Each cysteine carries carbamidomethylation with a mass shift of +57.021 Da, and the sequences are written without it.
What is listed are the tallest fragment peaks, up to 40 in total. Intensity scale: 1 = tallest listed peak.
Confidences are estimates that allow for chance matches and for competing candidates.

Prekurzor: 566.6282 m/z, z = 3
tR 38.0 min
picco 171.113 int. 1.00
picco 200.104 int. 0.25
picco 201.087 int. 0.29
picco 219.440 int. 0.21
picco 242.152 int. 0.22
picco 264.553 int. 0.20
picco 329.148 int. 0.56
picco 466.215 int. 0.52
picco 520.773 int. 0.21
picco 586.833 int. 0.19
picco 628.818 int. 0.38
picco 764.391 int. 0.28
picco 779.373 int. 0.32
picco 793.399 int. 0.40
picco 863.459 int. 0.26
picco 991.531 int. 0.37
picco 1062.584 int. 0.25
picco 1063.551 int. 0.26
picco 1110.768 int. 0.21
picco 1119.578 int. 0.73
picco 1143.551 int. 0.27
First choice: LGAAEIEHALVQHFY
Confidence: fair
Measured neutral mass: 1696.863 Da
Matched peaks:
171.113	b2
200.104	int GAA
201.087	int AE
242.152	b3
329.148	y2
466.215	y3
628.818	y10^2
764.391	y13^2
1143.551	y9

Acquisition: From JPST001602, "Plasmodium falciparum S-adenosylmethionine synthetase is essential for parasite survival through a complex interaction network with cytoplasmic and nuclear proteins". Sample conditions: organism: Plasmodium falciparum; strain: NF54; extract: streptavidin pull-down of biotinylated proteins; method: nanoLC-MS/MS Orbitrap Exploris 480 DDA positive mode. Protease used: trypsin. Fragmented using HCD.